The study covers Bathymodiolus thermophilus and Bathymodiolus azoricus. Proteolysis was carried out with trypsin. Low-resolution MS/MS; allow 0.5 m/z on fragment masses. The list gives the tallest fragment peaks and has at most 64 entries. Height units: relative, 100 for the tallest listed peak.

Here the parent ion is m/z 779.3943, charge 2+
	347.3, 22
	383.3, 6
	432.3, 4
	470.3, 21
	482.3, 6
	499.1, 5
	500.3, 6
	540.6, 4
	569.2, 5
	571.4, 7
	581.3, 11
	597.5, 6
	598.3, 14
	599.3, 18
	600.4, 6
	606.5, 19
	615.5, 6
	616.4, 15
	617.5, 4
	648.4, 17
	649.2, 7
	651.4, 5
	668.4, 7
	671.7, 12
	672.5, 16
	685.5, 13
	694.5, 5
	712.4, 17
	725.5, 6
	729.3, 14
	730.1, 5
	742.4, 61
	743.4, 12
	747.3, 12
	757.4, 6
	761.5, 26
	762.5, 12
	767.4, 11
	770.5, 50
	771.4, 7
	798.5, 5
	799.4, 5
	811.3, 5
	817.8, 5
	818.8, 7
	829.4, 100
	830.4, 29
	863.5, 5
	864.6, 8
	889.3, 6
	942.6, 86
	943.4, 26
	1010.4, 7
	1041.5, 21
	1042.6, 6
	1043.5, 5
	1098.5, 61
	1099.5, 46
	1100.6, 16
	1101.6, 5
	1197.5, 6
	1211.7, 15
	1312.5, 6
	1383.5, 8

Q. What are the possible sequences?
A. TNMIGVISGSQSHAR
Estimated confidence: 99%

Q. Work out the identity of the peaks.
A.
y(3) 383.3
y(4) 470.3
y(6) 685.5
y(7) 742.4
y(8) 829.4
y(9) 942.6
y(10) 1041.5
y(11) 1098.5
y(12) 1211.7
y(12)++ 606.5
y(13)++ 671.7
b(3) 347.3
b(6) 616.4
b(13) 1312.5
y(5)-NH3 581.3
y(6)-NH3 668.4
y(8)-H2O 811.3
b(5)-NH3 500.3
b(6)-NH3 599.3
b(7)-NH3 712.4
b(8)-H2O 798.5
b(8)-NH3 799.4
a(4) 432.3
y(5) or b(6)-H2O 598.3
b(7) or y(14)++ 729.3
p-H2O++ 770.5
b(6)-NH3 13C 600.4
b(6) 13C 617.5
y(7) 13C 743.4
y(8) 13C 830.4
y(10) 13C 1042.6
y(11) 13C 1099.5

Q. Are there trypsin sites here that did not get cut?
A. The peptide contains none.